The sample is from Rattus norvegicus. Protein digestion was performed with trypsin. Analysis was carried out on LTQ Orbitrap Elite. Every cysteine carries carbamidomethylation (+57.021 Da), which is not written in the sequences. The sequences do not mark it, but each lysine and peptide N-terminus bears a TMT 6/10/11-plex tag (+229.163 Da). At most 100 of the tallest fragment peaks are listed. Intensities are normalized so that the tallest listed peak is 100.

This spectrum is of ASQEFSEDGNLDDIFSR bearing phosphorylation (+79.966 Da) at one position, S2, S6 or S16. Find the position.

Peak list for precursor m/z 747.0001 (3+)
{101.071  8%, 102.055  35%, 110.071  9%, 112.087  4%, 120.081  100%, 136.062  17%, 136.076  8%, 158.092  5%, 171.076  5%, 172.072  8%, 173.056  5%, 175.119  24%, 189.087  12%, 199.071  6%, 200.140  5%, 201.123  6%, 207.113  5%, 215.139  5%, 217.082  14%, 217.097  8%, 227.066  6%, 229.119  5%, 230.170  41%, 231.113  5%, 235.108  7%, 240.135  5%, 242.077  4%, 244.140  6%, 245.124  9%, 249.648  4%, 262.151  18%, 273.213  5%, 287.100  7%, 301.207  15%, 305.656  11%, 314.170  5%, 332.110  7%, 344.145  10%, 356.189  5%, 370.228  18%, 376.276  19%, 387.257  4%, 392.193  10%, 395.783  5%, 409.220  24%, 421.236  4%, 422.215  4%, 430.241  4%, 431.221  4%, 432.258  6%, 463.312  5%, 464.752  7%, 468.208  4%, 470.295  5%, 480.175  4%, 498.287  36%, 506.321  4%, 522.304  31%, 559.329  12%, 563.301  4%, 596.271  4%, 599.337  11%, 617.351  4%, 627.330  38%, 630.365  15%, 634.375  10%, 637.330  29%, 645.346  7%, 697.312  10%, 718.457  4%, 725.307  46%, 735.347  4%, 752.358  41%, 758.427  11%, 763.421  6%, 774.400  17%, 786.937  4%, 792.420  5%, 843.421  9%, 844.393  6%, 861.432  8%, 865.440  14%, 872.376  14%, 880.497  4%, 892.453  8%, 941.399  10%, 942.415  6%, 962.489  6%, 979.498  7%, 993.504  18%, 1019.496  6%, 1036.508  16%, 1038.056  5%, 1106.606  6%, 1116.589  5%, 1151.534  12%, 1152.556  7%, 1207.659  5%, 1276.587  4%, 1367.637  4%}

Ion(s) b2 at 468.208, b4 at 725.307 and b5 at 872.376: match for S2, no match for S6. The signal assigned to y4 at 522.304, b4 at 725.307 and y6 at 752.358 is compatible with S2 and not with S16. The answer is S2, corresponding to AS[Phospho]QEFSEDGNLDDIFSR.

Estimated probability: 99%
Identified fragments: {"y1 +R": 175.119, "y2 +S": 262.151, "y3 +F": 409.220, "y4 +I": 522.304, "y5 +D": 637.330, "y6 +D": 752.358, "y7 +L": 865.440, "y9 +GN": 1036.508, "y10 +D": 1151.534, "b1 +A": 301.207, "b2 +S[Phospho]": 468.208, "b4 +QE": 725.307, "b5 +F": 872.376, "y1-17": 158.092, "y2-18": 244.140, "y2-17": 245.124, "y3-17": 392.193, "b2-98": 370.228, "b3-98": 498.287, "b4-98": 627.330, "b5-98": 774.400, "b6-98": 861.432, "b6-18": 941.399, "a1": 273.213, "a4": 697.312, "internal-GN": 172.072, "internal-DG": 173.056, "internal-SE-28": 189.087, "internal-SE-18": 199.071, "internal-LD-28": 201.123, "internal-FS-28": 207.113, "internal-SE": 217.082, "internal-FS-18": 217.097, "internal-LD": 229.119, "internal-FS": 235.108, "internal-DGN": 287.100, "internal-SED": 332.110, "internal-LDD": 344.145, "Imm-Q": 101.071, "Imm-E": 102.055, "Imm-R-17": 112.087, "Imm-F": 120.081, "whole tag": 230.170}